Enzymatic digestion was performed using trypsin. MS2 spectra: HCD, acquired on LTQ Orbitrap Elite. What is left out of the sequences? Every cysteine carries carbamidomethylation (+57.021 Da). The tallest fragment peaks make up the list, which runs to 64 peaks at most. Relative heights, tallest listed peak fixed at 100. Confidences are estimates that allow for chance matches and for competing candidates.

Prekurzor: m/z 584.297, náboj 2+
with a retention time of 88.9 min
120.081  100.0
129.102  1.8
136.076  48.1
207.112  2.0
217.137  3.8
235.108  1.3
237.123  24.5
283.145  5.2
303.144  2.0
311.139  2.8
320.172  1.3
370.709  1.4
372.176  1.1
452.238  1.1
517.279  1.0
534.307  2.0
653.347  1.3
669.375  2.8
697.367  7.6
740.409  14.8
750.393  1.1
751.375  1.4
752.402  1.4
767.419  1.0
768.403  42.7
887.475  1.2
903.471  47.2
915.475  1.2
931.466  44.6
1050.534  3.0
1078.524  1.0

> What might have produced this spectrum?
YRLTYAYFA
Match confidence: 0.99

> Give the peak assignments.
120.081 is imm. F | 136.076 is imm. Y | 207.112 is internal-YA-CO | 235.108 is internal-YA | 237.123 is y2 | 283.145 is internal-YF-CO | 303.144 is b2-NH3 | 311.139 is internal-YF | 320.172 is b2 | 517.279 is b4-NH3 | 534.307 is b4 | 669.375 is a5 | 697.367 is b5 | 740.409 is a6 | 750.393 is b6-H2O | 751.375 is b6-NH3 | 768.403 is b6 | 903.471 is a7 | 931.466 is b7

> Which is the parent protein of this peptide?
Fibrinogen gamma chain (FGG, P02679), residues 300 to 308.